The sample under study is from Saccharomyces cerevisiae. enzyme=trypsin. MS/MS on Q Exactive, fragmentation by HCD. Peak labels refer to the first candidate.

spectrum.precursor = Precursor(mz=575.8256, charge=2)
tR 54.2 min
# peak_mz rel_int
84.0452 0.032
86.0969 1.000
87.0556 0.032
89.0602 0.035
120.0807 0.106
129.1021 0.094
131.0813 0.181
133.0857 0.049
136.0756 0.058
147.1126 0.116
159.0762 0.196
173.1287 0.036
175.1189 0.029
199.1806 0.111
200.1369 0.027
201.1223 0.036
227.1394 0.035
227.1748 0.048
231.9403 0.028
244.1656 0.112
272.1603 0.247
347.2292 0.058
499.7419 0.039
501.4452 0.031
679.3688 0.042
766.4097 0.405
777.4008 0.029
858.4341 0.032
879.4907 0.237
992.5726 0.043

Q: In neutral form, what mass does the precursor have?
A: 1149.637 Da, from (m/z − 1.00728) × 2.

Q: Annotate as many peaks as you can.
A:
86.0969  imm. L/I
87.0556  imm. N
120.0807  imm. F
129.1021  y1-H2O
131.0813  a2
147.1126  y1
159.0762  b2
173.1287  int. LS-CO
199.1806  int. LL-CO
201.1223  int. LS
227.1748  int. LL
244.1656  a3
272.1603  b3
347.2292  y3
679.3688  y6
766.4097  y7
879.4907  y8
992.5726  y9

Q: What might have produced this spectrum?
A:
1. SALLSNFASLK [very high]

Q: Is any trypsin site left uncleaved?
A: The peptide contains none.

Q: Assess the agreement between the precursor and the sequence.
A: Calculation gives m/z 575.8270, hence an error of -2.4 ppm.

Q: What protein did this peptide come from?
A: Endoribonuclease YSH1 (YSH1, Q06224), residues 441 to 451.

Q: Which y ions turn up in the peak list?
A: y1, y3, y6, y7, y8 and y9.